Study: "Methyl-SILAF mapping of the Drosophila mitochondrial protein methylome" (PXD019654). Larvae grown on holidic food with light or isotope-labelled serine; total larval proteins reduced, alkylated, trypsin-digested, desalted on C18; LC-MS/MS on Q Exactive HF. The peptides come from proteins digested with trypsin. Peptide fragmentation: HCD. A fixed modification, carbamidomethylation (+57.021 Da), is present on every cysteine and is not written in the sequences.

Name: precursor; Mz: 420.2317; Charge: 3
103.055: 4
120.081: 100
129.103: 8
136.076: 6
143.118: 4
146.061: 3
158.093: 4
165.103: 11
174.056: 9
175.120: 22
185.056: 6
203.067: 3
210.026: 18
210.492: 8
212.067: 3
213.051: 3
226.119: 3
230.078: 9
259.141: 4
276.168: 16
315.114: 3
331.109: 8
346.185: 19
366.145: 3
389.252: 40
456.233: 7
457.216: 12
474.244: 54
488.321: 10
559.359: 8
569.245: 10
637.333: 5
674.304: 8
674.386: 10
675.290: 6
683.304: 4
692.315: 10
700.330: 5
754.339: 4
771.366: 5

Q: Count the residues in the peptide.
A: 11 residues long.

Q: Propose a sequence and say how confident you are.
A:
* DNINKDAVITR (prob. 99%)

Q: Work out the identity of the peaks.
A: 158.09 is y1-NH3, 175.12 is y1, 212.07 is b2-H2O, 213.05 is b2-NH3, 230.08 is b2, 259.14 is y2-NH3, 276.17 is y2, 389.25 is y3, 488.32 is y4, 559.36 is y5, 674.39 is y6, 683.30 is b6-NH3, 700.33 is b6, 754.34 is b7-NH3, 771.37 is b7